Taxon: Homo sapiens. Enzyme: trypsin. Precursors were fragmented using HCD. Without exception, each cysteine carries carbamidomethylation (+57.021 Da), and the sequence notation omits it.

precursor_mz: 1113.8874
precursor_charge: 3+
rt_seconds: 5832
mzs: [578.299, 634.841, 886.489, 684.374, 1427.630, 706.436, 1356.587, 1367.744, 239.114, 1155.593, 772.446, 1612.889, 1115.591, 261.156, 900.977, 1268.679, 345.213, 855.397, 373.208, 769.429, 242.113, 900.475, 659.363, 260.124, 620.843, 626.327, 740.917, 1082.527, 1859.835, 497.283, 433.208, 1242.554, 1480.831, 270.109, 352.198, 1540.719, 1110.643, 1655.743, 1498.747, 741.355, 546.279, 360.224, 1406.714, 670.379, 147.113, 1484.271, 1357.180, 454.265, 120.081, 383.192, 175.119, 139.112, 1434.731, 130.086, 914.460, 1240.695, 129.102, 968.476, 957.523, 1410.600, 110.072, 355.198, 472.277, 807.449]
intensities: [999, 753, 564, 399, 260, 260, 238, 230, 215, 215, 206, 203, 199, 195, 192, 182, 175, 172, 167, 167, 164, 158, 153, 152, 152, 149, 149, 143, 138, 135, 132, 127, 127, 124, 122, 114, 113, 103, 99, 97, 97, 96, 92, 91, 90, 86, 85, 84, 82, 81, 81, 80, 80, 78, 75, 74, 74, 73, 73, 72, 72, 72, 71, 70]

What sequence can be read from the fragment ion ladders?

The precursor has m/z 1113.8874 and charge 3+, which gives a neutral mass of 3338.640 Da.

y series, C-terminal end first, starting from the mass of water plus a proton (19.018):
y1 147.113: +128.095 = K
y2 261.156: +114.043 = N
y3 360.224: +99.068 = V
y4 497.283: +137.059 = H
y5 626.327: +129.044 = E
y6 741.355: +115.028 = D
y7 855.397: +114.042 = N
y8 968.476: +113.079 = L/I
y9 1082.527: +114.051 = N
y10 1242.554: +160.027 = C(+57.02)
y11 1356.587: +114.033 = N
y12 1427.630: +71.043 = A
y13 1540.719: +113.089 = L/I
y14 1655.743: +115.024 = D
y16 1859.835: +204.092 = a gap, perhaps F + G
Intact peptide (MH+) less the final y ion: 1479.81 = an unassigned stretch

Here is the b series, read from the N-terminus and starting from a proton (1.007):
b2 239.114: +238.107 = a gap, perhaps H + T
b3 352.198: +113.084 = L/I
b5 546.279: +194.081 = a gap, perhaps G + H
b6 659.363: +113.084 = L/I
b7 772.446: +113.083 = L/I
b8 886.489: +114.043 = N
b? 1155.593: +269.104 = an unassigned stretch
b? 1268.679: +113.086 = L/I
b? 1367.744: +99.065 = V
b? 1480.831: +113.087 = L/I

Combined: <gap 238.107>L<gap 194.081>LLN<gap 269.104>LVL<gap 204.092>DLANCNLNDEHVNK. These steps give only the mass of each gap. I and L are not distinguished.

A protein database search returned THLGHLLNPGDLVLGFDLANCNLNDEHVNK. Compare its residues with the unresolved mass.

The gap of 238.107 is TH, calculated 238.107.
The gap of 194.081 is GH, calculated 194.080.
The gap of 269.104 is PGD, calculated 269.101.
The gap of 204.092 is GF, calculated 204.090.
The whole peptide comes to 3338.647 Da, against 3338.640 measured.

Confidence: very strong, 99%
Peak annotations: 147.113 (y1) | 261.156 (y2) | 360.224 (y3) | 497.283 (y4) | 626.327 (y5) | 741.355 (y6) | 855.397 (y7) | 968.476 (y8) | 1082.527 (y9) | 1242.554 (y10) | 1356.587 (y11) | 1427.630 (y12) | 1540.719 (y13) | 1655.743 (y14) | 1859.835 (y16) | 239.114 (b2) | 352.198 (b3) | 546.279 (b5) | 659.363 (b6) | 772.446 (b7) | 886.489 (b8) | 1155.593 (b11) | 578.299 (b11^2) | 1268.679 (b12) | 634.841 (b12^2) | 1367.744 (b13) | 684.374 (b13^2) | 1480.831 (b14) | 740.917 (b14^2) | 769.429 (b15^2) | 900.475 (b17^2) | 129.102 (y1-H2O) | 130.086 (y1-NH3) | 1410.600 (y12-NH3) | 270.109 (internal PGD) | 383.192 (internal PGDL) | 433.208 (internal LGFD) | 110.072 (imm. H) | 120.081 (imm. F) | 900.977 (b17^2 iso1)